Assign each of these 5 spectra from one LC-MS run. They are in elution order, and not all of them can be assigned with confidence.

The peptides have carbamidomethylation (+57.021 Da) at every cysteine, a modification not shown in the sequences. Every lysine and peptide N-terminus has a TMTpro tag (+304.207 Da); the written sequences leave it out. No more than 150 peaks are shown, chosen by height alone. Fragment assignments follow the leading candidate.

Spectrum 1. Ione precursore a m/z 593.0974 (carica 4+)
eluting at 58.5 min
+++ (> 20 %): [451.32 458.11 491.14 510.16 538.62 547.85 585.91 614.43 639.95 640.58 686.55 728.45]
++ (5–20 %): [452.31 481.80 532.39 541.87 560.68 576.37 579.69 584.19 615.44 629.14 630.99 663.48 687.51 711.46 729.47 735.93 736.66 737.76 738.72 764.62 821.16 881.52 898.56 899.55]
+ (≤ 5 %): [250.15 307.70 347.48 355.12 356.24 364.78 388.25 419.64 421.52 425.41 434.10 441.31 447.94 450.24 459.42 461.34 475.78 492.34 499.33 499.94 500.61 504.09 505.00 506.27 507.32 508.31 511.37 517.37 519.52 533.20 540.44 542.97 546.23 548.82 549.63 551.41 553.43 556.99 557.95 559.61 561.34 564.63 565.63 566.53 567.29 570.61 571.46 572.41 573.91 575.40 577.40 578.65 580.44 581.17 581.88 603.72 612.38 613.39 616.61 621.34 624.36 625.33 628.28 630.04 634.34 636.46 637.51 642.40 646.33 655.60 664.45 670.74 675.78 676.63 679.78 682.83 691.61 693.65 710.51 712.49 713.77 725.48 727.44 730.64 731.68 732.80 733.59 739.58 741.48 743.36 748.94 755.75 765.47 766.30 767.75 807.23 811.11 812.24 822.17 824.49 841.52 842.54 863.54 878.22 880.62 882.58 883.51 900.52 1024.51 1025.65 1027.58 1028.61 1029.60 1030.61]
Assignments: 451.32: y1 +K | 614.43: y2 +Y | 728.45: y3 +N | 841.52: y4 +L | 898.56: y5 +G | 461.34: b1 +R | 560.68: b7++ | 629.14: b8++ +H | 686.55: b9++ +D | 458.11: b9+++ | 491.14: b10+++ +V | 764.62: b11++ +G | 510.16: b11+++ | 821.16: b12++ +L | 585.91: b13+++ +N | 711.46: y3-NH3 | 881.52: y5-NH3 | 547.85: b12+++ or y7-H2O++ | 452.31: y1 isotope | 615.44: y2 isotope | 712.49: y3-NH3 isotope | 729.47: y3 isotope | 842.54: y4 isotope | 882.58: y5-NH3 isotope | 899.55: y5 isotope
Proposed sequence: RPAILTYHDVGLNYK via the M+1 peak
Conf.: 0.99

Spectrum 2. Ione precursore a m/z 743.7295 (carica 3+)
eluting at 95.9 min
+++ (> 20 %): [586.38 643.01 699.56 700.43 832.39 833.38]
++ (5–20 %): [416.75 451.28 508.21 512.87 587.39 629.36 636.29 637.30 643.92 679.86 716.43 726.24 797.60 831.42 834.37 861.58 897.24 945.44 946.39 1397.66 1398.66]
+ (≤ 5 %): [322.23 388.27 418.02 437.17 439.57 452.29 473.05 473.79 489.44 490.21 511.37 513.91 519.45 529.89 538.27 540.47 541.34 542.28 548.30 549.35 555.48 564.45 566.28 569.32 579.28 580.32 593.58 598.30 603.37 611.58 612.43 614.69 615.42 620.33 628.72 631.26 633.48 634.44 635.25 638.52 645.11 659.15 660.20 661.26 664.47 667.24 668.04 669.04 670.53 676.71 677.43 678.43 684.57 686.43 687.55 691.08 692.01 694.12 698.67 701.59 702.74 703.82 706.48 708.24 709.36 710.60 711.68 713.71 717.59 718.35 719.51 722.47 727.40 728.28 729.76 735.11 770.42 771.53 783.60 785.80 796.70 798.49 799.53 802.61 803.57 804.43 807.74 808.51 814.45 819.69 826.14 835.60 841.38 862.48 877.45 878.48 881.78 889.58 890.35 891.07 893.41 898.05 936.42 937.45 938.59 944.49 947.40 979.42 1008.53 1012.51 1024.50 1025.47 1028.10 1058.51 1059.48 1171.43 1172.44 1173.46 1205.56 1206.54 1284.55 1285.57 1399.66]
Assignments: 322.23: y2 +FR | 437.17: y3 +N[Deamidated] | 508.21: y4 +A | 579.28: y5 +A | 636.29: y6 +G | 832.39: y8 +PV | 416.75: y8++ | 945.44: y9 +L | 1058.51: y10 +I | 620.33: b3 +LAM | 877.45: b5 +QE | 1024.50: b6 +F | 1171.43: b7 +M[Oxidation] | 586.38: b7++ | 1284.55: b8 +I | 643.01: b8++ | 1397.66: b9 +L | 699.56: b9++ | 861.58: b13++ | 580.32: y5 isotope | 637.30: y6 isotope | 833.38: y8 isotope | 878.48: b5 isotope | 946.39: y9 isotope | 1025.47: b6 isotope | 1059.48: y10 isotope | 1172.44: b7 isotope | 1285.57: b8 isotope | 1398.66: b9 isotope
Proposed sequence: LAMQEFM[Oxidation]ILPVGAAN[Deamidated]FR
Conf.: 0.95

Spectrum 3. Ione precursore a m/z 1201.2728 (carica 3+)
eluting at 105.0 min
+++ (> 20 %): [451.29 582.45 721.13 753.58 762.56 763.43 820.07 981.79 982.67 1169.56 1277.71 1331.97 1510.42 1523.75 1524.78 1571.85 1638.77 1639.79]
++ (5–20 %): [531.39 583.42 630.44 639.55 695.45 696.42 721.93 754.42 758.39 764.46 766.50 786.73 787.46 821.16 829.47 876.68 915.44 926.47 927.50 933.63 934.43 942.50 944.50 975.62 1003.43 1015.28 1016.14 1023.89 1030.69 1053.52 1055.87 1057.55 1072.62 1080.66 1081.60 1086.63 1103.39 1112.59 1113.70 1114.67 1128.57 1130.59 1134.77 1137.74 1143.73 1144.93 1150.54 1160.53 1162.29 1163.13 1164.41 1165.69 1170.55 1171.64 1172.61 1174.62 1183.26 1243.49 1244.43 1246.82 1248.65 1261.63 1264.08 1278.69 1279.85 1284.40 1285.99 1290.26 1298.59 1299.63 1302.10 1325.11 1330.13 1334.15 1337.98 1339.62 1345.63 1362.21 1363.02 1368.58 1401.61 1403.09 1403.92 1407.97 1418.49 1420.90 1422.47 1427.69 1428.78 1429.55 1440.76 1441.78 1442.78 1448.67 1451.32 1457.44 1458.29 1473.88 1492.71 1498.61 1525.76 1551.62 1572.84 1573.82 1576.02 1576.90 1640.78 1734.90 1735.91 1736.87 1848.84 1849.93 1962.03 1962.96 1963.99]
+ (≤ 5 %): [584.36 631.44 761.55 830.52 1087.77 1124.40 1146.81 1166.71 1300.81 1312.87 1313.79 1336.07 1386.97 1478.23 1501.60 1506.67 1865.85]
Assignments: 451.29: y1 +K | 582.45: y2 +M | 695.45: y3 +L | 766.50: y4 +A | 926.47: y5 +C | 1112.59: y7 +GE | 1169.56: y8 +G | 1298.59: y9 +E | 1427.69: y10 +Q[Deamidated] | 1524.78: y11 +P | 1639.79: y12 +D | 1422.47: y22++ | 531.39: b2 +LL | 630.44: b3 +V | 758.39: b5 +GA | 829.47: b6 +A | 944.50: b7 +D | 1277.71: b10 +GYL | 639.55: b10++ | 1440.76: b11 +Y | 1571.85: b12 +M | 1734.90: b13 +Y | 1962.03: b15 +NL | 981.79: b15++ | 1510.42: b25++ | 1576.02: b26++ +M | 1506.67: y11-H2O | 1848.84: y14-H2O or b14 | 583.42: y2 isotope | 631.44: b3 isotope | 696.42: y3 isotope | 830.52: b6 isotope | 1170.55: y8 isotope | 1278.69: b10 isotope | 1299.63: y9 isotope | 1428.78: y10 isotope | 1441.78: b11 isotope | 1525.76: y11 isotope | 1572.84: b12 isotope | 1640.78: y12 isotope
Proposed sequence: LLVGAADGYLYMYNLDPQ[Deamidated]EGGECALMK via the M+1 peak
Conf.: 0.55
Close rivals: LLVGAADGYLYMYN[Deamidated]LDPQEGGECALMK via the M+1 peak, 0.15; LLVGAADGYLYMYNLDPQEGGECALMK via the M+2 peak, 0.15
Deamidation and a 13C precursor both add about 1 Da.

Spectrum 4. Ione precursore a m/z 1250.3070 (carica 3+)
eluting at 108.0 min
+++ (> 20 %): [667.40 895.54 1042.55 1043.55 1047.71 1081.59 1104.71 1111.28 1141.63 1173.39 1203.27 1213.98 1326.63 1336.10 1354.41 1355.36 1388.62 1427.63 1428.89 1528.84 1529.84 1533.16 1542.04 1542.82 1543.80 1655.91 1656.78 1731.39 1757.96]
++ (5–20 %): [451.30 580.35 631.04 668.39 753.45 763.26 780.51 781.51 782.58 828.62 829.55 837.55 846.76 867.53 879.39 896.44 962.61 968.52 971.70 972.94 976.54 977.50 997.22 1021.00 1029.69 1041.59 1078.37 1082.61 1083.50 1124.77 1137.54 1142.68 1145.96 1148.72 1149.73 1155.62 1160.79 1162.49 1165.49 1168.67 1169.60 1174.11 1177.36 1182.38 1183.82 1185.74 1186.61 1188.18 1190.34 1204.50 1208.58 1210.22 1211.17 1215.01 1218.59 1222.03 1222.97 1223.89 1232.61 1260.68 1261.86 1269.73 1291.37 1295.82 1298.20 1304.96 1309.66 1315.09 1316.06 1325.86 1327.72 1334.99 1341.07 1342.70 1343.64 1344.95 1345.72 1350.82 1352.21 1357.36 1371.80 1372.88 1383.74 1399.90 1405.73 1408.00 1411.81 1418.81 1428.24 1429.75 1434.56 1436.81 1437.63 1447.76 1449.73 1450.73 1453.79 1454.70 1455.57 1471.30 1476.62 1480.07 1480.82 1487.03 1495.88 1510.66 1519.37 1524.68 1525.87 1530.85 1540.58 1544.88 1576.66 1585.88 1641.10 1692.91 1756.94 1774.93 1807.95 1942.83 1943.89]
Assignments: 451.30: y1 +K | 580.35: y2 +E | 667.40: y3 +S | 780.51: y4 +L | 895.54: y5 +D | 1042.55: y6 +F | 1141.63: y7 +V | 1269.73: y8 +Q | 1326.63: y9 +G | 1528.84: y11 +TT | 997.22: y15++ | 1047.71: y16++ +T | 1160.79: y18++ +LL | 1291.37: y21++ +SSS | 753.45: b3 +YWV | 867.53: b4 +N | 968.52: b5 +T | 1081.59: b6 +L | 1168.67: b7 +S | 1342.70: b9 +SS | 1655.91: b12 +SLL | 1756.94: b13 +T | 1029.69: b16++ +N[Deamidated]AD | 1111.28: b17++ +Y | 1354.41: b22++ | 1542.04: b25++ +FDL | 1309.66: y9-NH3 | 1203.27: b19-H2O++ | 1427.63: y10 or b23++ | 668.39: y3 isotope | 896.44: y5 isotope | 1043.55: y6 isotope | 1082.61: b6 isotope | 1142.68: y7 isotope | 1169.60: b7 isotope | 1327.72: y9 isotope | 1343.64: b9 isotope | 1529.84: y11 isotope | 1656.78: b12 isotope | 1757.96: b13 isotope
Proposed sequence: YWVNTLSSSSLLTN[Deamidated]ADYTTGQVFDLSEK
Conf.: 0.80

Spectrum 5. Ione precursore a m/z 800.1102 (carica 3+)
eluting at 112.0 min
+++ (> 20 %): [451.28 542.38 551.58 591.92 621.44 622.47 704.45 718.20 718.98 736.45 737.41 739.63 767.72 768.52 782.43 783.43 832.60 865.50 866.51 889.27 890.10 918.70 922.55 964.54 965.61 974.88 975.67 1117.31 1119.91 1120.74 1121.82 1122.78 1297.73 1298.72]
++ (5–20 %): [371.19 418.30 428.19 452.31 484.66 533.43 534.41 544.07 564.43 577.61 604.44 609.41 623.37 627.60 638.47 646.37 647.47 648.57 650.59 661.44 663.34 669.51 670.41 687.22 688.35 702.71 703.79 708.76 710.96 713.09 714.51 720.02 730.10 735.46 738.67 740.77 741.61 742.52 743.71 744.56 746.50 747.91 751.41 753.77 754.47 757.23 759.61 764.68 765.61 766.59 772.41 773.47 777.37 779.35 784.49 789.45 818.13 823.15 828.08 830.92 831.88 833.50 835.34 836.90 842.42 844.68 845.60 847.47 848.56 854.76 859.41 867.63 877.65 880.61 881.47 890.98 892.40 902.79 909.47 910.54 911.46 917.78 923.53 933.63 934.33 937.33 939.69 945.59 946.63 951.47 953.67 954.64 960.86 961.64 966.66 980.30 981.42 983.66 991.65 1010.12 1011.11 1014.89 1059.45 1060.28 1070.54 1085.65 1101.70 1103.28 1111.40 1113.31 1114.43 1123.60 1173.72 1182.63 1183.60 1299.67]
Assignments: 451.28: y1 +K | 564.43: y2 +L | 621.44: y3 +G | 736.45: y4 +D | 865.50: y5 +E | 964.54: y6 +V | 1101.70: y7 +H | 551.58: y7++ | 933.63: y13++ | 418.30: b1 +L | 533.43: b2 +D | 646.37: b3 +I | 922.55: b5 +FE | 1182.63: b7 +FL | 591.92: b7++ | 1297.73: b8 +N[Deamidated] | 718.20: b9++ +H | 767.72: b10++ +V | 831.88: b11++ +E | 889.27: b12++ +D | 974.88: b14++ +GL | 604.44: y3-NH3 | 847.47: y5-H2O | 452.31: y1 isotope | 534.41: b2 isotope | 622.47: y3 isotope | 737.41: y4 isotope | 866.51: y5 isotope
Proposed sequence: LDIFEFLN[Deamidated]HVEDGLK
Conf.: 0.40

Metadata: Taxonomy: Homo sapiens. Sample details: material: retina (macular punch inferior to fovea); mixed in multiplex: post-mortem interval 12 h and 18 h, 7 donors; fraction: high pH fraction 31% acetonitrile. The protease used was trypsin. Instrument = Orbitrap Eclipse; fragmentation = CID. Low-resolution MS/MS; allow 0.5 m/z on fragment masses.